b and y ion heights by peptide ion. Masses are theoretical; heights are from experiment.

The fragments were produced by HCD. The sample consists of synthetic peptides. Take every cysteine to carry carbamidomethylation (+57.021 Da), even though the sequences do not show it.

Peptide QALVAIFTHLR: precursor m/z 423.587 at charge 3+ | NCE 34
175.119|242 [y1]
200.103|51 [b2]
213.135|128 [y3++]
263.658|91 [y4++]
288.203|162 [y2]
313.187|53 [b3]
337.193|165 [y5++]
393.735|69 [y6++]
412.255|12 [b4]
425.262|310 [y3]
429.253|45 [y7++]
478.787|17 [y8++]
483.293|27 [b5]
491.279|11 [b9++]
526.310|647 [y4]
673.378|999 [y5]
786.462|212 [y6]
857.499|251 [y7]
956.568|36 [y8]

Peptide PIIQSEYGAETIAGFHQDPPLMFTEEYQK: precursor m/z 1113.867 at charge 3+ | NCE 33
147.113|221 [y1]
211.144|999 [b2]
324.228|238 [b3]
438.235|150 [y3]
452.287|157 [b4]
643.310|137 [y10++]
668.361|83 [b6]
797.368|122 [y6]
831.425|109 [b7]
1075.476|117 [y8]
1285.613|109 [y10]
1336.620|130 [y23++]
1382.666|729 [y11]

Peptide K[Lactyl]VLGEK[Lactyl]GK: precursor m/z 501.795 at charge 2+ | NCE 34
147.113|18 [y1]
204.134|63 [y2]
300.192|189 [b2]
352.203|7 [y6++]
404.250|193 [y3]
413.276|48 [b3]
470.297|3 [b4]
533.293|48 [y4]
590.314|370 [y5]
599.340|14 [b5]
703.398|999 [y6]
802.467|184 [y7]

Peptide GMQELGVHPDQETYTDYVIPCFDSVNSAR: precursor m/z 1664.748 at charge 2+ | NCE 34
175.119|67 [y1]
189.069|28 [b2]
246.156|24 [y2]
317.128|62 [b3]
333.188|23 [y3]
446.170|106 [b4]
447.231|42 [y4]
559.254|23 [b5]
616.276|76 [b6]
633.331|547 [y6]
715.344|104 [b7]
748.358|53 [y7]
852.403|408 [b8]
895.427|49 [y8]
1055.458|35 [y9]
1064.483|114 [b10]
1152.510|999 [y10]
1192.542|33 [b11]
1265.594|154 [y11]
1307.579|52 [y22++]
1321.584|36 [b12]
1348.586|22 [b23++]
1364.663|69 [y12]
1385.624|28 [y24++]
1527.726|214 [y13]
1743.801|44 [y15]
1801.770|53 [b16]
1906.864|35 [y16]

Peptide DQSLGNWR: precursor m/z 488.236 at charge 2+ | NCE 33
175.119|110 [y1]
244.093|296 [b2]
323.177|7 [y5++]
331.125|79 [b3]
361.198|64 [y2]
475.241|58 [y3]
532.263|585 [y4]
645.347|304 [y5]
732.379|999 [y6]

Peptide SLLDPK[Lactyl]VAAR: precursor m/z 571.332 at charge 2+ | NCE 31
175.119|233 [y1]
201.123|825 [b2]
246.156|74 [y2]
308.692|2 [y5++]
314.207|88 [b3]
317.193|79 [y3]
357.219|476 [y6++]
414.732|69 [y7++]
416.262|75 [y4]
429.234|68 [b4]
616.378|46 [y5]
713.430|999 [y6]
726.403|11 [b6]
825.472|15 [b7]
828.457|481 [y7]
896.509|1 [b8]
941.541|274 [y8]

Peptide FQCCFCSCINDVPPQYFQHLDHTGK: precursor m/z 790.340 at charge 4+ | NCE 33
147.113|61 [y1]
204.134|37 [y2]
276.134|100 [b2]
305.182|80 [y3]
436.165|77 [b3]
442.241|124 [y4]
490.909|24 [y12+++]
523.260|51 [y13+++]
557.268|37 [y5]
596.196|116 [b4]
623.304|12 [y10++]
670.352|39 [y6]
687.333|35 [y11++]
735.860|222 [y12++]
743.264|104 [b5]
784.386|999 [y13++]
807.411|65 [y7]
833.920|38 [y14++]
903.295|64 [b6]
935.469|28 [y8]
948.455|46 [y16++]
990.327|38 [b7]
1004.997|19 [y17++]
1128.529|22 [y19++]
1150.357|41 [b8]
1245.601|67 [y10]
1470.712|97 [y12]
1567.765|96 [y13]

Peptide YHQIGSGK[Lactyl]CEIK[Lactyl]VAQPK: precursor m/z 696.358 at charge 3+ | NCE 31
147.113|509 [y1]
244.166|999 [y2]
300.150|40 [b5++]
301.130|194 [b2]
372.224|929 [y3]
429.188|282 [b3]
443.261|375 [y4]
472.235|17 [b8++]
542.272|36 [b4]
542.330|218 [y5]
572.805|28 [y9++]
599.294|77 [b5]
616.772|97 [b10++]
686.326|56 [b6]
742.446|245 [y6]
743.347|51 [b7]
855.530|146 [y7]
893.972|727 [y15++]
943.463|223 [b8]
984.572|63 [y8]

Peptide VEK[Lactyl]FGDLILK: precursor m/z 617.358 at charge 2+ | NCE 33
147.113|999 [y1]
229.118|223 [b2]
260.197|530 [y2]
373.281|254 [y3]
429.234|123 [b3]
486.365|67 [y4]
633.324|38 [b5]
658.413|141 [y6]
805.482|241 [y7]
1005.598|47 [y8]